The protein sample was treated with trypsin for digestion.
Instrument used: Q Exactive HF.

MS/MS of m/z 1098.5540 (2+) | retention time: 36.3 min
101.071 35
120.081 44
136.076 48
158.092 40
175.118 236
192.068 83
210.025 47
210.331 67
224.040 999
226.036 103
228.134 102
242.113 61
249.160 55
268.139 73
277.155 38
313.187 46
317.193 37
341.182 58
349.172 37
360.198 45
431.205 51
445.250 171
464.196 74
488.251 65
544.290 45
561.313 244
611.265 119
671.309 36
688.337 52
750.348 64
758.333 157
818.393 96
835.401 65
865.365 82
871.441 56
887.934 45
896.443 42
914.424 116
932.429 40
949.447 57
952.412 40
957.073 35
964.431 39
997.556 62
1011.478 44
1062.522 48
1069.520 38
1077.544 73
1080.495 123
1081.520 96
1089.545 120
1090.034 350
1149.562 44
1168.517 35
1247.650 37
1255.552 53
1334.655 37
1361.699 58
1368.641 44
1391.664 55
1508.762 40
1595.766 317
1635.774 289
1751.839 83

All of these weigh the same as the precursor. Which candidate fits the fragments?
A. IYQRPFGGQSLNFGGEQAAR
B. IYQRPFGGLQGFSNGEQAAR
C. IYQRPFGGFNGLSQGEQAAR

A (IYQRPFGGQSLNFGGEQAAR).

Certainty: firm
Fragment assignments: 1090.03 p-NH3^2, 1635.77 y16, 561.31 b4, 175.12 y1, 445.25 y4, 1089.55 p-H2O^2, 228.13 internal-LN, 818.39 y16^2, 1751.84 b16, 835.40 y8, 1361.70 b12, 949.45 y9, 1391.66 y14, 249.16 a2, 688.34 y7, 1062.52 y10, 136.08 imm. Y, 887.93 y17-NH3^2, 544.29 b4-NH3, 1149.56 y11, 1011.48 b19^2, 120.08 imm. F, 896.44 y17^2, 1508.76 b13, 158.09 y1-NH3, 932.43 y9-NH3, 277.16 b2, 317.19 y3, 1334.66 y13, 1247.65 b11, 671.31 y7-NH3, 101.07 imm. Q